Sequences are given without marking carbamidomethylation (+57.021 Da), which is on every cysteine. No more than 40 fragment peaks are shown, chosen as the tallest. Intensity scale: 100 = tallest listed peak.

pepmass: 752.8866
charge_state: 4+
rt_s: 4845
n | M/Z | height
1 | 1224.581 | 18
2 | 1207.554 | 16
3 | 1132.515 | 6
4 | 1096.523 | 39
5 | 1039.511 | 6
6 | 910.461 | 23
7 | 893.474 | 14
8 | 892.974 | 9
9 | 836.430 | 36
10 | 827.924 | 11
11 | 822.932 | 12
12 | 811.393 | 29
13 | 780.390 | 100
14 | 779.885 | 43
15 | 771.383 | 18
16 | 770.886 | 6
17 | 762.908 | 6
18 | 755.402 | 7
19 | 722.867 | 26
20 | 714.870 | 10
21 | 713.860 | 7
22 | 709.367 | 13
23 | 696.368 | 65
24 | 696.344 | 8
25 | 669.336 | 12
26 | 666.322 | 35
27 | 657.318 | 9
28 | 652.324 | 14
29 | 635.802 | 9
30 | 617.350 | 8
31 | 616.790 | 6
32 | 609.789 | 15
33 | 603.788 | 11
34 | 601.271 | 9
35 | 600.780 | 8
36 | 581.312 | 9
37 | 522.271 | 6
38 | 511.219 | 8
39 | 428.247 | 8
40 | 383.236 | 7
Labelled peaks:
383.24: y3
428.25: SILN internal
522.27: y14(3+)
581.31: y5-H2O
600.78: b10-H2O(2+)
601.27: b10-NH3(2+)
603.79: y11-H2O(2+)
609.79: b10(2+)
657.32: b11-H2O(2+)
666.32: b11(2+)
669.34: y12(2+)
696.37: y6
709.37: b6
713.86: b12-H2O(2+)
722.87: b12(2+)
770.89: b13-H2O(2+)
771.38: b13-NH3(2+)
779.89: b13(2+)
811.39: y7
827.92: b14-NH3(2+)
836.43: b14(2+)
892.97: b15(2+)
893.47: b15(2+) 13C
910.46: y8
1039.51: y9
1096.52: y10
1207.55: y11-NH3
1224.58: y11
Peptide matches:
  DKNITHCYVSILNIIQGEVDPSEVHK (0.50)
  DKNLTHCYVSILNIIQGEVDPSEVHK (0.50)
Leucine and isoleucine cannot be told apart here.
Observed mass: 3007.517 Da

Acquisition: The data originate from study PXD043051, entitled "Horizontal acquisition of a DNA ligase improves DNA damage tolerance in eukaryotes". The material is from Adineta vaga. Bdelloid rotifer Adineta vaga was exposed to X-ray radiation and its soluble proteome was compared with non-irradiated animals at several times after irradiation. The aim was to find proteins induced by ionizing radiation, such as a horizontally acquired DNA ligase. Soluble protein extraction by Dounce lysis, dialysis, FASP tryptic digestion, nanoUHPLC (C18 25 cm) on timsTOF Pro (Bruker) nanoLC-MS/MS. Recorded for this sample: material: whole animal soluble protein extract. The peptides come from proteins digested with trypsin. Source instrument: timsTOF Pro.